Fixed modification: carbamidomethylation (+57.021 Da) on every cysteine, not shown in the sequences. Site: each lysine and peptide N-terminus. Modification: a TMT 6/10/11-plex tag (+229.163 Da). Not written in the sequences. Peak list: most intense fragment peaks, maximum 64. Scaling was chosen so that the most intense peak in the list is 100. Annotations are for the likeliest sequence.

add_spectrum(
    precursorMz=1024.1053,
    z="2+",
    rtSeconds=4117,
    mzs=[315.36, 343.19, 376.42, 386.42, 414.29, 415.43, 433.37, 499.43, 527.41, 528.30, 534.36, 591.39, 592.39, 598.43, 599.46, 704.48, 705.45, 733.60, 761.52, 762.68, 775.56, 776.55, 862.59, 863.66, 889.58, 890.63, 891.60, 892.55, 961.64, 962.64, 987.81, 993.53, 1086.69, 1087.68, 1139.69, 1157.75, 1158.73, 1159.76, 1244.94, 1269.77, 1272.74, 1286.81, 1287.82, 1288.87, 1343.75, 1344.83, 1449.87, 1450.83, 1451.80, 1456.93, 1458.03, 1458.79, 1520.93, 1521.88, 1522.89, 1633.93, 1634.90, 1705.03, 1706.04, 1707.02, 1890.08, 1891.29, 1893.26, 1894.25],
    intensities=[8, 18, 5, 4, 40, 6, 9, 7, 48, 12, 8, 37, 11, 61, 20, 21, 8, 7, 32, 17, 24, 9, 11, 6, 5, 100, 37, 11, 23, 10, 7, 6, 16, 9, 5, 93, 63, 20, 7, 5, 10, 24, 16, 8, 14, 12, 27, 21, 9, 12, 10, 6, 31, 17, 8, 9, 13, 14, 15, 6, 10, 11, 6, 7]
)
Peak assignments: {"y1+ +K": 376.42, "y2+ +G": 433.37, "y3+ +T": 534.36, "y4+ +G": 591.39, "y5+ +I": 704.48, "y6+ +A": 775.56, "y7+ +W": 961.64, "y9+ +PV": 1157.75, "y10+ +E": 1286.81, "y11+ +Y": 1449.87, "y12+ +A": 1520.93, "y13+ +I": 1633.93, "y14+ +A": 1705.03, "b1+ +I": 343.19, "b2+ +A": 414.29, "b3+ +I": 527.41, "b4+ +A": 598.43, "b5+ +Y": 761.52, "b6+ +E": 890.63, "b7+ +P": 987.81, "b8+ +V": 1086.69, "b9+ +W": 1272.74, "b10+ +A": 1343.75, "b11+ +I": 1456.93, "y9-H2O+": 1139.69, "y10-NH3+": 1269.77, "a1+": 315.36, "a2+": 386.42, "a3+": 499.43, "a5+": 733.60, "a6+": 862.59, "b3+ M+1": 528.30, "y4+ M+1": 592.39, "b4+ M+1": 599.46, "y5+ M+1": 705.45, "b5+ M+1": 762.68, "y6+ M+1": 776.55, "b6+ M+1": 891.60, "y7+ M+1": 962.64, "b8+ M+1": 1087.68, "y9+ M+1": 1158.73, "y10+ M+1": 1287.82, "b10+ M+1": 1344.83, "y11+ M+1": 1450.83, "b11+ M+1": 1458.03, "y12+ M+1": 1521.88, "y14+ M+1": 1706.04}
Match: IAIAYEPVWAIGTGK
Est. probability: 0.99
Formula: C92[13C]8H157N19[15N]2O24; Precursor mass error: +2.0 ppm; Matched intensity: 87%; Observed mass: 2046.196 Da; Residues whose order the peaks leave open: none

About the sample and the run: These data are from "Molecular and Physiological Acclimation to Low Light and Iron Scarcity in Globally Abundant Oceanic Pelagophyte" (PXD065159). This one is from Pelagomonas calceolata. The study examines how the marine pelagophyte Pelagomonas calceolata acclimates to combined iron and light limitation. Cultures grown at high or low light and iron replete, deplete, or iron-resupplied were sampled at day and night for TMT-labelled proteomics, pooled into five TMT 10-plex sets with internal reference channels and fractionated by high-pH chromatography. Cell pellets lysed, proteins reduced, alkylated, trypsin digested, C18 desalted, TMT10plex labelled with pooled reference channels, five sets fractionated by high-pH C18 and analysed on an LTQ Orbitrap Velos. Sample conditions: strain: CCMP1756; material: cells; medium: Aquil synthetic seawater; mixed conditions: iron replete, deplete and resupply at high and low light, day and night, plus pooled reference; fraction: 9. Proteolytic enzyme: trypsin. Fragmentation by CID; spectra measured on LTQ Orbitrap Velos. The fragment scans are low resolution (about ±0.5 m/z).